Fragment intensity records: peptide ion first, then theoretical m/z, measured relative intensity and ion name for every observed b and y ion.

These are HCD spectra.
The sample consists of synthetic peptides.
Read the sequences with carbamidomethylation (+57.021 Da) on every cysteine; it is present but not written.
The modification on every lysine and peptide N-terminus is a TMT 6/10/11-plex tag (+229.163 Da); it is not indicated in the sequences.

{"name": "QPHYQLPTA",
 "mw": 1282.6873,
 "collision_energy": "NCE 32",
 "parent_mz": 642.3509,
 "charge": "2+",
 "mz": [191.103, 288.155, 358.229, 378.206, 401.239, 442.235, 455.282, 498.777, 547.303, 592.340, 597.827, 755.404, 883.462, 996.546],
 "abundance": [7, 50, 11, 18, 8, 100, 1, 35, 2, 16, 2, 11, 25, 23],
 "ann": ["y2", "y3", "b1", "b4++", "y4", "b5++", "b2", "b6++", "b7++", "b3", "b8++", "b4", "b5", "b6"]}

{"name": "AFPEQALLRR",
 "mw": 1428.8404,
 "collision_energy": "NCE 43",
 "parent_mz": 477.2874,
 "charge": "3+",
 "mz": [175.119, 222.656, 279.198, 301.207, 314.716, 331.220, 378.746, 443.267, 444.304, 448.276, 491.793, 545.328, 557.388, 565.327, 674.371, 756.484, 802.430, 873.467, 982.579],
 "abundance": [51, 1, 2, 46, 3, 2, 10, 1, 4, 100, 14, 2, 2, 6, 16, 1, 3, 2, 2],
 "ann": ["y1", "y3++", "y4++", "b1", "y5++", "y2", "y6++", "y7++", "y3", "b2", "y8++", "b3", "y4", "y9++", "b4", "y6", "b5", "b6", "y8"]}

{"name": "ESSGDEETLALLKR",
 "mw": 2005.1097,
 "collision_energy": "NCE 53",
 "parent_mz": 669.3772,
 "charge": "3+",
 "mz": [175.119, 359.213, 446.245, 532.377, 533.277, 590.298, 645.461, 705.325, 758.545, 829.582, 834.368, 963.410, 1064.458],
 "abundance": [80, 60, 28, 4, 18, 24, 4, 100, 3, 6, 29, 17, 8],
 "ann": ["y1", "b1", "b2", "y2", "b3", "b4", "y3", "b5", "y4", "y5", "b6", "b7", "b8"]}